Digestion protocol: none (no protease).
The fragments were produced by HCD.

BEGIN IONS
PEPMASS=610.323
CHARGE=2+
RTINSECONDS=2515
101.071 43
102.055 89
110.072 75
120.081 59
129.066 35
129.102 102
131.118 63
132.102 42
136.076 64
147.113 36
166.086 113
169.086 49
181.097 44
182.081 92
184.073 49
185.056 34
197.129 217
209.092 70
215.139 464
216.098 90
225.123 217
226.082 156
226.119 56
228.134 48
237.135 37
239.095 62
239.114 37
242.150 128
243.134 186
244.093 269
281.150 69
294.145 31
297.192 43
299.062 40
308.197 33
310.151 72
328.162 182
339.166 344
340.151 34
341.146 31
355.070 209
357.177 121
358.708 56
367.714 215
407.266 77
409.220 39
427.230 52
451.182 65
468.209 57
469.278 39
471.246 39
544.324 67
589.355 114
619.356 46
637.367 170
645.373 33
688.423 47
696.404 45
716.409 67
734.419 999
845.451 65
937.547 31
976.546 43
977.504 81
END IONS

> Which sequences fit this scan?
ELNEPPLVHTA, probability 99%

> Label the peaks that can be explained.
102.06 a1, 110.07 immonium H, 215.14 a2, 216.10 int. NE-CO, 225.12 b2-H2O, 226.08 int. NE-H2O, 228.13 int. LN, 237.14 int. VH, 239.11 int. HT, 243.13 b2, 244.09 int. NE, 308.20 int. PPL, 310.15 y3-H2O, 328.16 y3, 339.17 b3-H2O, 340.15 b3-NH3, 341.15 int. NEP, 357.18 b3, 358.71 y7-H2O(2+), 367.71 y7(2+), 407.27 int. PPLV, 409.22 y4-H2O, 427.23 y4, 468.21 b4-H2O, 544.32 int. PPLVH, 619.36 y6-H2O, 637.37 y6, 645.37 int. PPLVHT, 716.41 y7-H2O, 734.42 y7, 845.45 y8-H2O, 977.50 y9

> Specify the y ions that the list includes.
y3, y4, y6, y7 and y9.

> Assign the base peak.
m/z 734.419 is identified as y7, representing the last 7 residues (PPLVHTA), charge 1+.

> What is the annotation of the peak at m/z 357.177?
m/z 357.177 = b3; the first 3 residues (ELN), charge 1+.